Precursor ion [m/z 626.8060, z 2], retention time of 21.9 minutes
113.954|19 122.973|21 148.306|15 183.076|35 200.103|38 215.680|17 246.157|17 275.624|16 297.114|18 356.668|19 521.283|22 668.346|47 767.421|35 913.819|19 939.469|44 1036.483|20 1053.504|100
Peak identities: y2 +AR = 246.157, y4 +FQ = 521.283, y5 +F = 668.346, y6 +V = 767.421, y8 +GD = 939.469, y9 +N = 1053.504, b2 +AQ = 200.103, y9-17 = 1036.483, b2-17 = 183.076
First choice: AQNGDVFFQAR - secure
Elemental formula: C55H81N17O17 | Mass error: -1.7 ppm | Matched intensity: 71% | Bonds covered: 6 of 10 | Precursor neutral mass: 1251.597 Da | Cleavage: one end was not made by the enzyme

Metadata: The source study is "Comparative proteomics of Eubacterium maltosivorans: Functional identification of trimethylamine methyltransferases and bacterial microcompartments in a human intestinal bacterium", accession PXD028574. The sample derives from Eubacterium maltosivorans. Eubacterium maltosivorans, a human gut bacterium, was grown on different quaternary amines (carnitine, choline, betaine) and a further condition to identify proteins such as trimethylamine methyltransferases and bacterial microcompartment proteins involved in their degradation. Each condition was done in two biological replicates and analysed by shotgun proteomics. Experimental condition: material: cells; medium: basal medium with 2.5 g/L peptone and 2.5 g/L yeast extract; treatment: betaine; dose: 20 mM; time: late exponential phase. Protease for the digest: trypsin. For these measurements the instrument was Orbitrap Exploris 480 and fragmentation was done by HCD.